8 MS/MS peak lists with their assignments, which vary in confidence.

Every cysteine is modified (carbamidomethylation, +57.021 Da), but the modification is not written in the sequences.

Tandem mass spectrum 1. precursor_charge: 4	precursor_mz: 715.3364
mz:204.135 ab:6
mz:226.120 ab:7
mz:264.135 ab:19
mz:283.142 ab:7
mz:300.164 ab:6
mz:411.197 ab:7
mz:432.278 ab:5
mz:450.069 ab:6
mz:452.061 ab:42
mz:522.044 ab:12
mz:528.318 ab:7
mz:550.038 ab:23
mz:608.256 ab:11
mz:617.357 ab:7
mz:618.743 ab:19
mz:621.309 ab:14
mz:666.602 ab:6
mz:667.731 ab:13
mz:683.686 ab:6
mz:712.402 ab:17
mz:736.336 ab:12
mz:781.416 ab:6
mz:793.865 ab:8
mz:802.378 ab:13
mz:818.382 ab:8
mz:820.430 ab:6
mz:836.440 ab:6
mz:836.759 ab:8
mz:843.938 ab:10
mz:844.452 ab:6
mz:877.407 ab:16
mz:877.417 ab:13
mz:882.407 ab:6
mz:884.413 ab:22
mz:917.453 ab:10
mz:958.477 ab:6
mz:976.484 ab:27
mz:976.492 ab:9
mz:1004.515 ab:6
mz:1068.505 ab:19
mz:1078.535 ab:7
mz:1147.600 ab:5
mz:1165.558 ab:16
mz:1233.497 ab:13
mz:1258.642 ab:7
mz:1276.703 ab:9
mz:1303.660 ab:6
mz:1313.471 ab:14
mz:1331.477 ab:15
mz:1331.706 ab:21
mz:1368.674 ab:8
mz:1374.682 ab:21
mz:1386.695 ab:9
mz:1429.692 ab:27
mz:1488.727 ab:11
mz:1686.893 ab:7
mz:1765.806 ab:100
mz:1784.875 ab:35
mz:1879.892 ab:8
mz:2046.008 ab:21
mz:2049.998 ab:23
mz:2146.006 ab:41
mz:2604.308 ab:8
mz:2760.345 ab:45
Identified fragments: 2146.006 b21-H3PO4, 1784.875 y17, 976.484 b10-H3PO4, 1374.682 y13, 712.402 y7, 1165.558 b23-H3PO4^2+, 877.417 b9-H3PO4, 1276.703 y13-H3PO4, 2604.308 y25, 1686.893 y17-H3PO4, 528.318 y5, 283.142 int PGQ, 411.197 int PGQQ, 1078.535 y10, 781.416 y8-H3PO4, 204.135 y2
Likeliest peptide: SS[Phospho]PSARPPDVPGQQPQAAKS[Phospho]PSPVQGK
Confidence: about even
Competing matches: S[Phospho]SPSARPPDVPGQQPQAAKS[Phospho]PSPVQGK (less likely); SSPS[Phospho]ARPPDVPGQQPQAAKS[Phospho]PSPVQGK (less likely)
Localization is not certain.

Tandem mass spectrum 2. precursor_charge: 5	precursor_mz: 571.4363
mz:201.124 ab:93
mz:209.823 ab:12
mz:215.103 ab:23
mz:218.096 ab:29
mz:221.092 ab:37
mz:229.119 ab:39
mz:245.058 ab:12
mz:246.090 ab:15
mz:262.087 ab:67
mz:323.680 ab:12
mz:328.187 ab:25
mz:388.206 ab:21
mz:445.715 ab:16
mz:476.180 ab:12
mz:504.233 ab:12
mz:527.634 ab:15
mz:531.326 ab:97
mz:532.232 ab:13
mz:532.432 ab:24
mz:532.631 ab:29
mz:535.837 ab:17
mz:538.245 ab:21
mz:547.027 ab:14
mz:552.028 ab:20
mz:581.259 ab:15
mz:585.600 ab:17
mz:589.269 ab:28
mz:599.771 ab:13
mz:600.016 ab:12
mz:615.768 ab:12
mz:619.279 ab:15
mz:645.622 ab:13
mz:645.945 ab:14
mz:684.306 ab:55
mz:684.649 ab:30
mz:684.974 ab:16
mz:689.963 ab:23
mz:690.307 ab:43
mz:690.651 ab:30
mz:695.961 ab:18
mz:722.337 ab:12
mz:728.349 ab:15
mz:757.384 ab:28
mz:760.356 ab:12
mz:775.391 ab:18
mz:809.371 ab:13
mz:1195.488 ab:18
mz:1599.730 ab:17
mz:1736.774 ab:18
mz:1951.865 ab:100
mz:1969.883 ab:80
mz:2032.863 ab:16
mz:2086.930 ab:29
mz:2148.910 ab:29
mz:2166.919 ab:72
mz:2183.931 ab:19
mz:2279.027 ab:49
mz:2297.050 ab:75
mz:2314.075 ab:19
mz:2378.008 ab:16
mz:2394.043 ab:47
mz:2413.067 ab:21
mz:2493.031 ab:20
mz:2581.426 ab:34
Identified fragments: 531.326 y4, 2166.919 y18-H3PO4, 262.087 b2, 589.269 b5, 757.384 y6-H2O, 328.187 int VDL, 388.206 y6^2+, 2493.031 y20, 775.391 y6, 445.715 y7^2+, 2378.008 y19, 581.259 y10-H3PO4^2+, 532.232 b13^3+, 476.180 b4, 245.058 b2-NH3, 323.680 y5^2+
Likeliest peptide: NM[Oxidation]VDLVNTHHLHS[Phospho]S[Phospho]SDDEDDRLK
Confidence: less likely
Competing matches: NM[Oxidation]VDLVNTHHLHS[Phospho]SS[Phospho]DDEDDRLK (less likely); NM[Oxidation]VDLVNT[Phospho]HHLHSS[Phospho]SDDEDDRLK (less likely); NM[Oxidation]VDLVNT[Phospho]HHLHSSS[Phospho]DDEDDRLK (less likely)
Localization is not certain.

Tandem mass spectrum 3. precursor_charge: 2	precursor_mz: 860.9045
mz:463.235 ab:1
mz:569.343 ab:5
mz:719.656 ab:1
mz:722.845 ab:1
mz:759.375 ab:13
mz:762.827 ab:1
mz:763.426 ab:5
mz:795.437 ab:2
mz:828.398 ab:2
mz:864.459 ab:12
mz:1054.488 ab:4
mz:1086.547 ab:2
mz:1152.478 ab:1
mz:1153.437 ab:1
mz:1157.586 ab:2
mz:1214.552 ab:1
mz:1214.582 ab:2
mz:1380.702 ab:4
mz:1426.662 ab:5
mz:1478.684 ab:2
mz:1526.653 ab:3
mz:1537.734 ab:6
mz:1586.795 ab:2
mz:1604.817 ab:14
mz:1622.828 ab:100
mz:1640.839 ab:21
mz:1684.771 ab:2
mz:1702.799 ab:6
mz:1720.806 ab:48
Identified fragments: 1720.806 parent, 759.375 y8, 864.459 b8-H3PO4, 569.343 b5, 1380.702 y14-H3PO4, 1054.488 y11-H3PO4, 1478.684 y14, 795.437 b7, 828.398 y9-H3PO4, 1152.478 y11, 463.235 y5
Likeliest peptide: LEGIRPES[Phospho]PAQGSGSR
Confidence: highly likely
Competing matches: -
Precursor error: +0.2 ppm

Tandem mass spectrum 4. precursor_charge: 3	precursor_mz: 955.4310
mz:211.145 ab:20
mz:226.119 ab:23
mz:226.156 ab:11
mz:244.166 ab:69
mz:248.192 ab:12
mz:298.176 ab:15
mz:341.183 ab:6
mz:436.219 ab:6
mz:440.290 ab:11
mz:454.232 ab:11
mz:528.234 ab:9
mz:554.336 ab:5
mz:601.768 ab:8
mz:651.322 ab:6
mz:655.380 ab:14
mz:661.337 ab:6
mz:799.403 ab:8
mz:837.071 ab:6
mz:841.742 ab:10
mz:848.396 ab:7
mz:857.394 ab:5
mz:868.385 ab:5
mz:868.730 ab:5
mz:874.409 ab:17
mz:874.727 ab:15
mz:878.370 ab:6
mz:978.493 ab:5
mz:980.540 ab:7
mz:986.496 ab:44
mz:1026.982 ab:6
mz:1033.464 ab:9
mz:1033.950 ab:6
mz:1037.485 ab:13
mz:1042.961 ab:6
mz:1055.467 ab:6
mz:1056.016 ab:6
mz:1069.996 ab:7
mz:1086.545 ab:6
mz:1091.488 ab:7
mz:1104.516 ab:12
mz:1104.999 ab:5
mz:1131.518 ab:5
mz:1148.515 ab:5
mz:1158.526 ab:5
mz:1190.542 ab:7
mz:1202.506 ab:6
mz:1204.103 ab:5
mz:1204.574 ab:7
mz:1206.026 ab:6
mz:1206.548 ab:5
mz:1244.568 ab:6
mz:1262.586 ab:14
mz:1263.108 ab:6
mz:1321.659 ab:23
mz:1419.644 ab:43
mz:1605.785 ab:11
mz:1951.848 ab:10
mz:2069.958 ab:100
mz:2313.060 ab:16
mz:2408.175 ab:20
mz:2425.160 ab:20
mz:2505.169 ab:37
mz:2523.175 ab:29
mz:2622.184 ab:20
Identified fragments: 2069.958 y18, 244.166 y2, 986.496 y18-H3PO4^2+, 1419.644 y12, 2523.175 b24-H3PO4, 226.119 b3-H2O, 1321.659 y12-H3PO4, 211.145 int PL, 2313.060 y21-H3PO4, 298.176 int PLS, 655.380 y6, 226.156 y2-H2O, 1605.785 y14-H3PO4, 440.290 y4, 1069.996 y19-H3PO4^2+, 1190.542 y10-NH3, 980.540 y9-H3PO4, 1026.982 y18-NH3^2+, 341.183 b4, 1206.026 y21^2+, 661.337 y12-H3PO4^2+, 554.336 y5
Likeliest peptide: GSVPLSSS[Phospho]PPATHFPDET[Phospho]EITNPVPK
Confidence: highly likely
Competing matches: -
Precursor error: -0.2 ppm

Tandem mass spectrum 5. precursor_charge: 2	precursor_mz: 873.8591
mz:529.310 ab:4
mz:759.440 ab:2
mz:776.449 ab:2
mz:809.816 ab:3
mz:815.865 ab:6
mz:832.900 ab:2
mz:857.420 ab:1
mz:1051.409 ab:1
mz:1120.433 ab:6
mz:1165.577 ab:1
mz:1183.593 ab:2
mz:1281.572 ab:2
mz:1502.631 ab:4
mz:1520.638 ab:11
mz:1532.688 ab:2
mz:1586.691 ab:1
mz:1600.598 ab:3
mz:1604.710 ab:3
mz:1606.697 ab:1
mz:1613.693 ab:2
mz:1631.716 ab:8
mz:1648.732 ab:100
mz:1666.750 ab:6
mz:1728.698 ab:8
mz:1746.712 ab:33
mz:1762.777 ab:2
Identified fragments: 1746.712 parent, 1120.433 b11-H3PO4, 529.310 y4, 1502.631 b14-H3PO4, 1600.598 b14, 1051.409 b10
Likeliest peptide: TSCSGSGERES[Phospho]PERK
Confidence: about even
Competing matches: -

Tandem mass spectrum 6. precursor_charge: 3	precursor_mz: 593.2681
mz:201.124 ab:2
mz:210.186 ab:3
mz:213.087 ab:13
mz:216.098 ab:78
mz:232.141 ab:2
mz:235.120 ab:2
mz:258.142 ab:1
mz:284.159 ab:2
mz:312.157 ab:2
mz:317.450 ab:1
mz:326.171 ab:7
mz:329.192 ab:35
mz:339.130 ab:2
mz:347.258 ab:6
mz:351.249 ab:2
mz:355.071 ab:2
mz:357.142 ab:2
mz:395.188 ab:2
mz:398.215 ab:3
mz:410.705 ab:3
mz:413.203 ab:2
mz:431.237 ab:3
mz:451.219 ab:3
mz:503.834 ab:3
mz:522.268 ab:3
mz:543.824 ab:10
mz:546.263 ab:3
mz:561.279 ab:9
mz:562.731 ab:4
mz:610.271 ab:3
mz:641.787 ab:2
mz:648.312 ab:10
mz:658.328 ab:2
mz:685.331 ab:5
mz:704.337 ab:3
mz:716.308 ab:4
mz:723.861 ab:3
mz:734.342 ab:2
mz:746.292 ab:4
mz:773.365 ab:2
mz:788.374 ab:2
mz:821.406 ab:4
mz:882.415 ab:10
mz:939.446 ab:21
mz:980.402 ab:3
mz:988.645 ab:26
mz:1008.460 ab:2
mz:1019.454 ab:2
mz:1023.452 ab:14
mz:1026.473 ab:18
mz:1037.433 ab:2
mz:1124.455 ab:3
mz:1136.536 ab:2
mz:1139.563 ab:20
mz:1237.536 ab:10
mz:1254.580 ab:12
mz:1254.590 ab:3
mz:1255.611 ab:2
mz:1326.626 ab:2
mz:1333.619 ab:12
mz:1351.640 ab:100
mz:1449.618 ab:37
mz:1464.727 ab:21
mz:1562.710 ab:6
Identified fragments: 1351.640 b13-H3PO4, 216.098 b2, 1449.618 b13, 329.192 y3, 939.446 y9-H3PO4, 1464.727 y14-H3PO4, 1139.563 y11-H3PO4, 1026.473 y10-H3PO4, 213.087 int PD, 1237.536 y11, 648.312 y6-H3PO4, 882.415 y8-H3PO4, 561.279 y5-H3PO4, 326.171 int LPD, 1562.710 y14, 746.292 y6, 716.308 b13-H2O^2+, 562.731 y10^2+, 1124.455 y10, 980.402 y8, 610.271 y11-H2O^2+, 398.215 y4-H3PO4, 1254.590 y12-H3PO4, 312.157 b3-NH3, 413.203 int PDLS, 1037.433 y9, 201.124 int LS, 235.120 int PH, 232.141 y2
Likeliest peptide: SQLPDLSGPHSYS[Phospho]PGR
Confidence: almost certain
Competing matches: -
Precursor error: -0.4 ppm

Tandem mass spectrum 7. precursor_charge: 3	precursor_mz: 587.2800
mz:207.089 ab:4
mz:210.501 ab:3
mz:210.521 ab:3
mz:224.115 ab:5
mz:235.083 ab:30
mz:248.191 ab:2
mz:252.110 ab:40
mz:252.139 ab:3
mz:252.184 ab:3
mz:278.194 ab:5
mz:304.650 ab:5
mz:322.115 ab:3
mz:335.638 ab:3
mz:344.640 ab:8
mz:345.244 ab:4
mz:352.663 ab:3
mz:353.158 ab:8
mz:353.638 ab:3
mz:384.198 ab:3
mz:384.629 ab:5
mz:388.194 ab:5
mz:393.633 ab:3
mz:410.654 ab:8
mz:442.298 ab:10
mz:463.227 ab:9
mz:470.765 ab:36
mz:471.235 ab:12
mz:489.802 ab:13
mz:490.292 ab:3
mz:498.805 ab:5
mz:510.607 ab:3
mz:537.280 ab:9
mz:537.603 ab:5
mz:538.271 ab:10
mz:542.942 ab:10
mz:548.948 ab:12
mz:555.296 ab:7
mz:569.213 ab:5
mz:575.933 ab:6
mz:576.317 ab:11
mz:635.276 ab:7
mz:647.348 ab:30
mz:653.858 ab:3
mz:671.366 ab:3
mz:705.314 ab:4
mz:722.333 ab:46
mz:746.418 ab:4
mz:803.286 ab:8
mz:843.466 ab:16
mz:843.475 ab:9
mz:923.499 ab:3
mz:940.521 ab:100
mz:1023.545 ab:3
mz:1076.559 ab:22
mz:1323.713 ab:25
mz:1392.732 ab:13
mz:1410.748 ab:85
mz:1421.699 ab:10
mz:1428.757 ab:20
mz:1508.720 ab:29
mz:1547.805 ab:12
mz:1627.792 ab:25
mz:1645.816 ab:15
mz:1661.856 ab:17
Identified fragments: 940.521 y9, 1410.748 y14-H3PO4, 722.333 b7-H3PO4, 252.110 b2, 470.765 y9^2+, 647.348 y6, 235.083 b2-NH3, 1508.720 y14, 1323.713 y13-H2O, 843.466 y8, 1547.805 y15-H3PO4, 576.317 y5, 463.227 y4, 410.654 b7^2+, 803.286 b7-NH3, 224.115 a2, 746.418 y7, 923.499 y9-NH3, 671.366 y13^2+
Likeliest peptide: NHS[Phospho]GSRTPPVALNSSR
Confidence: more likely than not
Competing matches: NHSGS[Phospho]RTPPVALNSSR (less likely); NHSGSRT[Phospho]PPVALNSSR (less likely)
Localization is not certain.

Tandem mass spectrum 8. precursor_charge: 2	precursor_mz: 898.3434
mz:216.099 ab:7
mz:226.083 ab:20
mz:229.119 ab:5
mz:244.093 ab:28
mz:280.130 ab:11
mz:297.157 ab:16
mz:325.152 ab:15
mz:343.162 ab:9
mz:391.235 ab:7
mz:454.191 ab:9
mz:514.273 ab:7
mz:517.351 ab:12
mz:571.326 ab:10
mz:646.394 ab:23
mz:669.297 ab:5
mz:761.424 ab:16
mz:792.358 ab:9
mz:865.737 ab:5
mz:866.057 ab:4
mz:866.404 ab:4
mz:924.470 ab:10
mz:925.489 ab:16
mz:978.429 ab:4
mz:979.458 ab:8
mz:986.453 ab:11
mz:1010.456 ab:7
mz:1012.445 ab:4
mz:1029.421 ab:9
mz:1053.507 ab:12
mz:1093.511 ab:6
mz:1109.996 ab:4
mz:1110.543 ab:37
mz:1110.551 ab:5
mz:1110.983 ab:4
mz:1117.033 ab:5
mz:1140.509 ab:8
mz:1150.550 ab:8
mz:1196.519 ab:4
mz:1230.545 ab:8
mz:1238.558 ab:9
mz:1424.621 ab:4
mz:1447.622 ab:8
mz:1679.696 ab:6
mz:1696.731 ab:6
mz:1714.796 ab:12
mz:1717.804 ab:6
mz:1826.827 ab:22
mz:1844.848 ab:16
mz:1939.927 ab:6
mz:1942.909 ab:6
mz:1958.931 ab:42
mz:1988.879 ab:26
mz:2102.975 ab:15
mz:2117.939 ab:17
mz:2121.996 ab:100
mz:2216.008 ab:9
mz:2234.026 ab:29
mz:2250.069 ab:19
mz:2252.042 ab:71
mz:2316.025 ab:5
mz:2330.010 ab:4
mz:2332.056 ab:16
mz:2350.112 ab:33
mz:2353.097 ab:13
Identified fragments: 986.453 y8-H3PO4, 571.326 y5-H3PO4, 1029.421 b9-H3PO4, 1447.622 y12-H3PO4, 391.235 y3, 669.297 y5
Likeliest peptide: YSMDNTPHT[Phospho]PT[Phospho]PFK
Confidence: about even
Competing matches: YSMDNT[Phospho]PHTPT[Phospho]PFK (less likely)
Localization is not certain.

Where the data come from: This sample is of Homo sapiens origin. Cleaved with trypsin. The data come from Q Exactive HF-X. Multiply charged fragments may be listed at their singly charged m/z, since the data were charge-deconvoluted.